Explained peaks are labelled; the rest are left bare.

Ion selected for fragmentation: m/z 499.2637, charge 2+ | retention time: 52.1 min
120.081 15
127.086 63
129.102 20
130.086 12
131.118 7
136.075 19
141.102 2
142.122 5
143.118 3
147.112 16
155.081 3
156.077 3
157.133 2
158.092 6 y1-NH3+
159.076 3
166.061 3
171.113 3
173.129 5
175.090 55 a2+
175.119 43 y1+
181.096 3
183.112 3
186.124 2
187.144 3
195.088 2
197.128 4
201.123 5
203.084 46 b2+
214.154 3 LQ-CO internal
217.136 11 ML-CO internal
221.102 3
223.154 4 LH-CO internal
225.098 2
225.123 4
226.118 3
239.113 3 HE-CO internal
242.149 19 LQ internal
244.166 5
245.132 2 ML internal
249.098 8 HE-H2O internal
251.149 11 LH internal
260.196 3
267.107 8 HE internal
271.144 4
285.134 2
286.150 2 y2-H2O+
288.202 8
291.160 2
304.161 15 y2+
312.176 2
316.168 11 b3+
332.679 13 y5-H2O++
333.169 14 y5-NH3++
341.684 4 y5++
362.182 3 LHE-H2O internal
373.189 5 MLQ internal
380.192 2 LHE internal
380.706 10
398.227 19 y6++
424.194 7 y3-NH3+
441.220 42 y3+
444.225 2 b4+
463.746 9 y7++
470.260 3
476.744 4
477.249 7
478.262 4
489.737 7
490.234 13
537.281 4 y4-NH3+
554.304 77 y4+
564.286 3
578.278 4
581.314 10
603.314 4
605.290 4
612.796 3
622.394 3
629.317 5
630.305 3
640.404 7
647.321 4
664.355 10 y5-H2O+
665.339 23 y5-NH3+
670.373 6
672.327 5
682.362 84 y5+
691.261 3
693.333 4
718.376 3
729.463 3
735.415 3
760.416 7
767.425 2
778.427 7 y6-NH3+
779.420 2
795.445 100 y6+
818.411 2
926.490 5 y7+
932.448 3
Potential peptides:
1) AMLQLHER [99%]
Chemical formula: C42H72N14O12S; Error: -4.6 ppm; Explained intensity: 64%; Bond coverage: 7 of 7; Protein: Integrator complex subunit 4 (INTS4, Q96HW7); Protein's organism: Homo sapiens; Neutral mass: 996.513 Da

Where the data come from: Source organism: Homo sapiens. Sample conditions: run type: fraction series; strain: HEK293; material: cells; dose: 250 µg peptide; fraction: 06. Cleavage enzyme: trypsin. MS/MS fragmentation: HCD.